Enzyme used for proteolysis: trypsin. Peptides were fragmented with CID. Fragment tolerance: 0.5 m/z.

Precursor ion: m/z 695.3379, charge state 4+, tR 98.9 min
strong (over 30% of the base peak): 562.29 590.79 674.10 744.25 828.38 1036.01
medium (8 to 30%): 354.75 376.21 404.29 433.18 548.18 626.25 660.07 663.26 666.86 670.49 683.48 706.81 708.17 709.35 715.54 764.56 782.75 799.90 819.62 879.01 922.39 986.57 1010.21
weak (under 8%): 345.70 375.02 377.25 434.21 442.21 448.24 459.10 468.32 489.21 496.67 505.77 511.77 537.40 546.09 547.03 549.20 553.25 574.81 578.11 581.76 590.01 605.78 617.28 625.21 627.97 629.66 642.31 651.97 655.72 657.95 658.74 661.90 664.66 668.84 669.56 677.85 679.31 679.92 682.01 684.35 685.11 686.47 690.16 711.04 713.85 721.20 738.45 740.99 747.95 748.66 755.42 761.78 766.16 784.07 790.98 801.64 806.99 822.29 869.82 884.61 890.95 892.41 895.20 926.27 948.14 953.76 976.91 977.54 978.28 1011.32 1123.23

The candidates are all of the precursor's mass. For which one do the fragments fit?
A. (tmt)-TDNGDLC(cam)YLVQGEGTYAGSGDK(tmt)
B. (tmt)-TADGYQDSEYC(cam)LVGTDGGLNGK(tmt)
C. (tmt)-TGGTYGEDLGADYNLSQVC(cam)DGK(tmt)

The answer is C. Matched ions (b and y): 4 for A, 4 for B and 20 for C.

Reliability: almost certain, 99%
Identified fragments: 376.21 (y1), 433.18 (y2), 548.18 (y3), 708.17 (y4), 354.75 (y4 2+), 404.29 (y5 2+), 706.81 (y10 2+), 764.56 (y11 2+), 799.90 (y12 2+), 828.38 (y13 2+), 546.09 (b4), 766.16 (b6), 895.20 (b7), 1010.21 (b8), 562.29 (b9 2+), 590.79 (b10 2+), 626.25 (b11 2+), 879.01 (b15 2+), 922.39 (b16 2+), 986.57 (b17 2+), 1036.01 (b18 2+), 377.25 (y1 isotope), 434.21 (y2 isotope), 549.20 (y3 isotope), 1011.32 (b8 isotope)